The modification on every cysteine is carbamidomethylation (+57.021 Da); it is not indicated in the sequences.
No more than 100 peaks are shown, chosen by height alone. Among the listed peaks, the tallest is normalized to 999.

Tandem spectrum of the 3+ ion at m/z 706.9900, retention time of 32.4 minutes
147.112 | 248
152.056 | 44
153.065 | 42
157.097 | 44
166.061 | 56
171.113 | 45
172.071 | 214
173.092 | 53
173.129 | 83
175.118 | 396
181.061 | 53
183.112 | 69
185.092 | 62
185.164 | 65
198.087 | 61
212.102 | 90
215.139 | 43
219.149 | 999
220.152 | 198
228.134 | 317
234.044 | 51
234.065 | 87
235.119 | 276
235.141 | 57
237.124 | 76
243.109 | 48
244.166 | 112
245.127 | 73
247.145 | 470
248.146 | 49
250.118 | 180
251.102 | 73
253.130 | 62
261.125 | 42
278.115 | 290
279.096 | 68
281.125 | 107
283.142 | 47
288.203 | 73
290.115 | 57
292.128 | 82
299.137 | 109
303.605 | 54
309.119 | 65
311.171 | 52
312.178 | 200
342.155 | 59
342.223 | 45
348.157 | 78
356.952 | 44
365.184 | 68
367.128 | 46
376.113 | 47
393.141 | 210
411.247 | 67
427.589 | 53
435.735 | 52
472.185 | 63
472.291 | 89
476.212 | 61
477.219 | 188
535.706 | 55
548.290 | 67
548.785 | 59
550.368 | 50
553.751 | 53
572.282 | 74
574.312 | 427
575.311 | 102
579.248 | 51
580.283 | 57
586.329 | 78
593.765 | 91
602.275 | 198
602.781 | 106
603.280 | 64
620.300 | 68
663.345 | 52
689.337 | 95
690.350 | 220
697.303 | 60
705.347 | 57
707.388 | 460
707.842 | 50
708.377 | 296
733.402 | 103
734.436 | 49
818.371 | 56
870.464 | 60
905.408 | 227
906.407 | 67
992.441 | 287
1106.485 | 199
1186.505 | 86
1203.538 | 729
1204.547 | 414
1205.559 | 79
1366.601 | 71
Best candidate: FVINYDYPNSSEDYVHR as its M+1 isotope (strong)
Elemental formula: C96H132N24O31 | Explained intensity: 59% | From protein: Probable ATP-dependent RNA helicase DDX17 (DDX17, Q92841) | Stretches of unproven order: F1-V2, I3-D6
Explained peaks:
175.12	y(1)
212.10	internal PN
219.15	a(2)
220.15	a(2) M+1
228.13	internal IN
247.15	b(2)
248.15	b(2) M+1
250.12	internal NY-CO
251.10	internal YD-CO
261.13	internal YP
278.12	internal NY
279.10	internal YD
281.13	internal PNS-H2O
299.14	internal PNS
312.18	y(2)
342.22	b(3)-H2O
393.14	internal NYD
411.25	y(3)
553.75	y(9)++
574.31	y(4)
575.31	y(4) M+1
593.77	y(10)-NH3++
602.28	y(10)++
602.78	y(10)++ M+1
603.28	y(10)++ M+2
620.30	b(5)-NH3
689.34	y(5)
818.37	y(6)
905.41	y(7)
906.41	y(7) M+1
992.44	y(8)
1106.49	y(9)
1186.51	y(10)-NH3
1203.54	y(10)
1204.55	y(10) M+1
1205.56	y(10) M+2
1366.60	y(11)

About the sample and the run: Origin (species): Homo sapiens. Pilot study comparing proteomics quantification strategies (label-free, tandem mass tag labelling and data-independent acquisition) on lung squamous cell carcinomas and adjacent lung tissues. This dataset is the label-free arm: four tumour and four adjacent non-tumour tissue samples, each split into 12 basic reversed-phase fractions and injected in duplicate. Sample conditions: material: lung tissue; clinical group: adjacent non-tumor lung; method: label-free LC-MS/MS, Q Exactive, basic reversed-phase fractionation; fraction: bRPLC fraction 06. Proteins were proteolysed with trypsin. Peptide fragmentation: HCD.